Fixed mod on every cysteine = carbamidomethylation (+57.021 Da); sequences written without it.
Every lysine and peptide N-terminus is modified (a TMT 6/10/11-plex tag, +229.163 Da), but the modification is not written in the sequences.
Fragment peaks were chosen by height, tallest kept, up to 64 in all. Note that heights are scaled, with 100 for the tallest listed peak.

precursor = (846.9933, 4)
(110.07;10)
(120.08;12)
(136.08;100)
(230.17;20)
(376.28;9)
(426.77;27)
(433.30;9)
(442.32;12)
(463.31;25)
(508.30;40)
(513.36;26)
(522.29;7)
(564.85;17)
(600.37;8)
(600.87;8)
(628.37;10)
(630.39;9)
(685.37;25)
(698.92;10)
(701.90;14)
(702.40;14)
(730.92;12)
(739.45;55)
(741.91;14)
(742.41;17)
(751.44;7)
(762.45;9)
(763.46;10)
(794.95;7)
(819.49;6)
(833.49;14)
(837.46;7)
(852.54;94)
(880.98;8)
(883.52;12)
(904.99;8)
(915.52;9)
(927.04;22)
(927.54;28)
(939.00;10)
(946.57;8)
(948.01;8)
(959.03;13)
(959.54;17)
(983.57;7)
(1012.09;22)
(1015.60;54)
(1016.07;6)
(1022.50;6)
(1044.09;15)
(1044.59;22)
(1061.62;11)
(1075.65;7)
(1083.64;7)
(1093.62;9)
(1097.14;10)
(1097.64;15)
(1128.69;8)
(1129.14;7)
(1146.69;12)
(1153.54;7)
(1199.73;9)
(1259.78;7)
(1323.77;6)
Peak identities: 376.28 -> y_1 +K, 463.31 -> y_2 +S, 1323.77 -> y_8, 730.92 -> y_9 2+ +H, 794.95 -> y_10 2+ +Q, 915.52 -> y_13 2+ +GAI, 959.03 -> y_14 2+ +S, 1044.09 -> y_16 2+ +GI, 1093.62 -> y_17 2+ +V, 1129.14 -> y_18 2+ +A, 442.32 -> b_2 +IV, 513.36 -> b_3 +A, 739.45 -> b_5 +PE, 852.54 -> b_6 +L, 1015.60 -> b_7 +Y, 1128.69 -> b_8 +I, 1199.73 -> b_9 +A, 1075.65 -> y_6-CH4SO, 1146.69 -> y_7-CH4SO, 1259.78 -> y_8-CH4SO, 698.92 -> y_9-CH4SO 2+, 883.52 -> y_13-CH4SO 2+, 927.04 -> y_14-CH4SO 2+, 1061.62 -> y_17-CH4SO 2+, 1097.14 -> y_18-CH4SO 2+, 110.07 -> imm. H, 136.08 -> imm. Y, 230.17 -> cleaved tag, 927.54 -> y_14-CH4SO 2+ M+1, 959.54 -> y_14 2+ M+1, 1044.59 -> y_16 2+ M+1, 1097.64 -> y_18-CH4SO 2+ M+1
First choice: IVAPELYIAVGISGAIQHLAGM(ox)KDSK
Chance of being right: 0.99
Could also be: -
Precursor error: -0.5 ppm
Bonds covered: 15 of 25
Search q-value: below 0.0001
Taxon: Mus musculus
Measured neutral mass: 3383.944 Da

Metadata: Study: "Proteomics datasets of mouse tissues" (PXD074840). The origin of the sample is Mus musculus. The sample: strain: C57BL/6N; sex: male and female mixed in TMT set. The peptides result from digestion with trypsin. The peptide ions were fragmented by HCD; the mass spectrometer was Orbitrap Exploris 240.